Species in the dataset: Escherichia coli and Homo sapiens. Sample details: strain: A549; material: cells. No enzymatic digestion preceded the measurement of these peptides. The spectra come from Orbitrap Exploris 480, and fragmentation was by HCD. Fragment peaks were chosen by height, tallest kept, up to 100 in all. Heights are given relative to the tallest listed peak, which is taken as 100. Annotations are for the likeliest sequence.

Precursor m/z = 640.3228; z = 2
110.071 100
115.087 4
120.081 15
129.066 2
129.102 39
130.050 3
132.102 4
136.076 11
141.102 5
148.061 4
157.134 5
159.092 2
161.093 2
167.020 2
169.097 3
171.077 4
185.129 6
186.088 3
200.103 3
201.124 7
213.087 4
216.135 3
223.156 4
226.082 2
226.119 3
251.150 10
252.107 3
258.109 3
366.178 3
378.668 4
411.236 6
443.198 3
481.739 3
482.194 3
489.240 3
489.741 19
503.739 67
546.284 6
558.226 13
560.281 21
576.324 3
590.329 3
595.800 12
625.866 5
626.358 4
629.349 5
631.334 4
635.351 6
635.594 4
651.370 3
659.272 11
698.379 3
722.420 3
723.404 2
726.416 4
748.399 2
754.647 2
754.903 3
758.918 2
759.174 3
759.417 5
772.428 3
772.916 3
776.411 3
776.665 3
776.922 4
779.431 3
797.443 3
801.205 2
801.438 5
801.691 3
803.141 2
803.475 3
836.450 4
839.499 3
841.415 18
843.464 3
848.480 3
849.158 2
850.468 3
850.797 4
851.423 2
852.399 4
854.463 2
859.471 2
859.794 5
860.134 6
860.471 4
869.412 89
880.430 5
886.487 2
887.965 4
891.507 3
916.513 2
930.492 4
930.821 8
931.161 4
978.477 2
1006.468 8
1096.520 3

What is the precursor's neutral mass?
1278.631 Da, which is the difference m/z − 1.00728 multiplied by 2.

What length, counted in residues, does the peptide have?
The peptide is 12 residues long.

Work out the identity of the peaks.
y2: 161.093
y4: 411.236
y7: 722.420
b4: 443.198
b5: 558.226
b6: 659.272
b7(2+): 378.668
b8: 869.412
b9: 1006.468
b9(2+): 503.739
b10(2+): 560.281
b11(2+): 595.800
a8: 841.415
a9: 978.477
int LA-CO: 157.134
int LA: 185.129
int LH-CO: 223.156
int LH: 251.150
Imm-H: 110.071

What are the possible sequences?
NRGDDTPLHLAA
Confidence: almost certain, 99%

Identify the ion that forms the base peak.
That peak, m/z 110.071, is Imm-H: the immonium ion of histidine.

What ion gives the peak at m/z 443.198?
It is b4 at m/z 443.198: the first 4 residues (NRGD), charge 1+.